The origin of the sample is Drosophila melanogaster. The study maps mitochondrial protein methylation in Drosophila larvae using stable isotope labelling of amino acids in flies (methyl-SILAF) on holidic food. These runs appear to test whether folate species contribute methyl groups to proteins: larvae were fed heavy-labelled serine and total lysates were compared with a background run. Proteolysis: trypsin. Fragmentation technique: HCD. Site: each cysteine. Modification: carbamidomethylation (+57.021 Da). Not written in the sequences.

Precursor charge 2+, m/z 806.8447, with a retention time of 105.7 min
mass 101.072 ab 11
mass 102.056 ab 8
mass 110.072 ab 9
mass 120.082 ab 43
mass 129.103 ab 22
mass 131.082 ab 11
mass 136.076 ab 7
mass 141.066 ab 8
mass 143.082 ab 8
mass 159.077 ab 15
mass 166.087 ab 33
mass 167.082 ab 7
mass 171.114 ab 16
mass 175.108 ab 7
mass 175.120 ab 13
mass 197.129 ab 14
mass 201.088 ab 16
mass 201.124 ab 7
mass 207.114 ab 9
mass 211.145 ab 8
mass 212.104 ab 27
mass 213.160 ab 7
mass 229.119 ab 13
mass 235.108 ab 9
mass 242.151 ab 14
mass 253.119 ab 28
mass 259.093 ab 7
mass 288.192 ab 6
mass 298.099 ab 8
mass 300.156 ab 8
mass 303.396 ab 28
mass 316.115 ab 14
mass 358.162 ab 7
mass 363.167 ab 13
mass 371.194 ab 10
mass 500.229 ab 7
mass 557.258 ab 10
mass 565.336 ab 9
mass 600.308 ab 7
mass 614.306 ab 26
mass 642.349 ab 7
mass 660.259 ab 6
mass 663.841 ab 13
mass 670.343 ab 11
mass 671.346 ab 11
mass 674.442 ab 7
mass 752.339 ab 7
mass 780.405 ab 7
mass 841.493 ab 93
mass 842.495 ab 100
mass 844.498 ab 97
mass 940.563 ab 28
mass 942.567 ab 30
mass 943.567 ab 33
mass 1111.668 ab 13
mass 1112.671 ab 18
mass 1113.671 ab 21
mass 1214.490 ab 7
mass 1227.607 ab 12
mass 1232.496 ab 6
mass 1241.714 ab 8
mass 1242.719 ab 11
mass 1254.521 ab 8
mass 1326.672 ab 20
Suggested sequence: ASAEDNLCHSFQSF
Estimated confidence: 90%
Mods: only the fixed ones
Precursor error: +7.7 ppm
Bond coverage: 6 of 13
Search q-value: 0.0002
Protein match: Mitochondrial-processing peptidase subunit beta (UQCR-C1, Q9VFF0)
Organism: Drosophila melanogaster
Precursor neutral mass: 1611.675 Da
Specificity: one end was not made by the enzyme
Residues whose order the peaks leave open: A1-S2, A3-E4, D5-C8, H9-F11
Assigned peaks:
120.082	immonium F
166.087	y1
253.119	y2
212.104	b3-H2O
159.077	b2
316.115	internal-AED
363.167	y3-H2O
131.082	a2
101.072	immonium Q
235.108	y2-H2O
110.072	immonium H
1254.521	y10
141.066	b2-H2O
102.056	immonium E
1214.490	b11-H2O
752.339	y6
500.229	internal-HSFQ
1232.496	b11